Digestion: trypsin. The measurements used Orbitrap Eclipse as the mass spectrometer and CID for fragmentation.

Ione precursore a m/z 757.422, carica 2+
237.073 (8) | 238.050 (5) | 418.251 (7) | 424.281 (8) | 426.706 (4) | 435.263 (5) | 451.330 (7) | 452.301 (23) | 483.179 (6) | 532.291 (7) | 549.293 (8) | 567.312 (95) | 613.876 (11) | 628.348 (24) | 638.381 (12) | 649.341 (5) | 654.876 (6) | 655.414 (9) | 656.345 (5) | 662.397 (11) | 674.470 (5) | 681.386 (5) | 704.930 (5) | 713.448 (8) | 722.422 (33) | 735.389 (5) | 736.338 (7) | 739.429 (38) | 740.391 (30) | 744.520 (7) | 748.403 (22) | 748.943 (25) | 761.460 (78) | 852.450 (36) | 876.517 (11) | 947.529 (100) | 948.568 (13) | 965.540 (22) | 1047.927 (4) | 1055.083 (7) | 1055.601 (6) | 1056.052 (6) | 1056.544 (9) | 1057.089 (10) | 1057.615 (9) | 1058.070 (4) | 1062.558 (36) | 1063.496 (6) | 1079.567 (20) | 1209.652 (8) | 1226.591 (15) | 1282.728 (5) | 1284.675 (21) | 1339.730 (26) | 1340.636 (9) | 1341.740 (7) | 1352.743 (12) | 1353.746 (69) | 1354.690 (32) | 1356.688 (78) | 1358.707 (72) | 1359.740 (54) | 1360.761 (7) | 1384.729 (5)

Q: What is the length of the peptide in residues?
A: 10 residues long.

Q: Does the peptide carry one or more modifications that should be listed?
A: Affirmative: a TMTpro tag on the N-terminus.

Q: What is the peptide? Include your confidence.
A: (tmtpro)-FDADVINFLR (0.99)

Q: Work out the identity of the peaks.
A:
y8	947.529
b2	567.312
y6	761.460
y9	1062.558
b5	852.450
b9	1339.730
b6	965.540
precursor-H2O^2	748.403
b7	1079.567
b8	1226.591
y5	662.397
y7	876.517
b8-NH3	1209.652
y4	549.293
a1	424.281
y4-NH3	532.291
y3-NH3	418.251
y3	435.263
b4-H2O	735.389

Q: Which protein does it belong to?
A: Nicotinate phosphoribosyltransferase (KY5_3057, A0A291Q9B2), residues 80 to 89.